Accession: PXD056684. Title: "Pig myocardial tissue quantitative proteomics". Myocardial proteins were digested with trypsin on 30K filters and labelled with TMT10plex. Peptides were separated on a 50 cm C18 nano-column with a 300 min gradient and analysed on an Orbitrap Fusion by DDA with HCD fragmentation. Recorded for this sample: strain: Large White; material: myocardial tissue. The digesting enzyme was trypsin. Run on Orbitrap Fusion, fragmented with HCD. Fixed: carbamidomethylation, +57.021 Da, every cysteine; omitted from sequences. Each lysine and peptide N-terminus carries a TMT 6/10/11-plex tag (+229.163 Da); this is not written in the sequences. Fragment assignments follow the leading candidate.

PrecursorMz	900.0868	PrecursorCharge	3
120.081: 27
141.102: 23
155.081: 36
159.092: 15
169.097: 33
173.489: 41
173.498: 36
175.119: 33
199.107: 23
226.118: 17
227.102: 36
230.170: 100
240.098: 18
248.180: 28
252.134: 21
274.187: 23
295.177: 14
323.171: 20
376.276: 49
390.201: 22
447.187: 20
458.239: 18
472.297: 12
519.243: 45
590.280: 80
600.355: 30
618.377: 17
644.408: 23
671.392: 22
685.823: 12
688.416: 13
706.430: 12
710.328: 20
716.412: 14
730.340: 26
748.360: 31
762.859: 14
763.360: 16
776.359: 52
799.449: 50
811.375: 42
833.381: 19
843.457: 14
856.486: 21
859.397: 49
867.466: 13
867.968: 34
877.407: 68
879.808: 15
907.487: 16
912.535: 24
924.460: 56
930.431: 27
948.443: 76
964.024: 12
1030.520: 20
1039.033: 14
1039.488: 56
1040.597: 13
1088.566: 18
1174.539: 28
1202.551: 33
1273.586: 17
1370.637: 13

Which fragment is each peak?
F immonium at 120.081 | int(AP-CO) at 141.102 | int(PG) at 155.081 | W immonium at 159.092 | int(AP) at 169.097 | y1 at 175.119 | int(PE-CO) at 199.107 | int(GPA) at 226.118 | int(PE) at 227.102 | tag ion at 230.170 | int(PGP) at 252.134 | y2 at 274.187 | int(PGPA) at 323.171 | b1 at 390.201 | int(PAYD) at 447.187 | b2 at 519.243 | b3 at 590.280 | y11++ at 685.823 | y5 at 710.328 | a4 at 748.360 | y13++ at 762.859 | y13++ 13C at 763.360 | b4 at 776.359 | y6 at 811.375 | b5-H2O at 859.397 | b5 at 877.407 | y7 at 924.460 | b6-H2O at 930.431 | b6 at 948.443 | y8 at 1039.488 | b8 at 1174.539 | y9 at 1202.551 | y10 at 1273.586 | y11 at 1370.637

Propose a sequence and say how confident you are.
CEAWTAPEPGPAYDLTFCEVR (prob. 99%)